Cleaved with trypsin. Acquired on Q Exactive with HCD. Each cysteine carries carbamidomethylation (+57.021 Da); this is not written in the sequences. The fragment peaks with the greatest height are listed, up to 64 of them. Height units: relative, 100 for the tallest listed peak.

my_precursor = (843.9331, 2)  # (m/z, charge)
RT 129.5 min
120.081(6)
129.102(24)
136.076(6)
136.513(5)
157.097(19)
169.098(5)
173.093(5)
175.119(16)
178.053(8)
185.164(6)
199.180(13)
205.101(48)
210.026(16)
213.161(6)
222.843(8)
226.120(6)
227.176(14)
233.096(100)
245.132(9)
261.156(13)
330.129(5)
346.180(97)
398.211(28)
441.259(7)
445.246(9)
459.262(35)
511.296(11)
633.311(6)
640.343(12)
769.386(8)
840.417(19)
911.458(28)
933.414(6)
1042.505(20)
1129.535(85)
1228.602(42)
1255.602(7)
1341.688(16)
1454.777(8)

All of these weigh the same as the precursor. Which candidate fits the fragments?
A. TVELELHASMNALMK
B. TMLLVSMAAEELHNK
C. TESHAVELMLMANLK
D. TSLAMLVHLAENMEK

B (TMLLVSMAAEELHNK). Count of matched b and y ions: 0 for A, 15 for B, 0 for C and 0 for D.

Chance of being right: 0.99
Fragment matches: 261.156 is y2 +NK | 398.211 is y3 +H | 511.296 is y4 +L | 640.343 is y5 +E | 769.386 is y6 +E | 840.417 is y7 +A | 911.458 is y8 +A | 1042.505 is y9 +M | 1129.535 is y10 +S | 1228.602 is y11 +V | 1341.688 is y12 +L | 1454.777 is y13 +L | 233.096 is b2 +TM | 346.180 is b3 +L | 459.262 is b4 +L | 129.102 is y1-18 | 441.259 is b4-18 | 205.101 is a2 | 185.164 is int. LV-28 | 199.180 is int. LL-28 | 213.161 is int. LV | 227.176 is int. LL | 245.132 is int. ML | 330.129 is int. AEE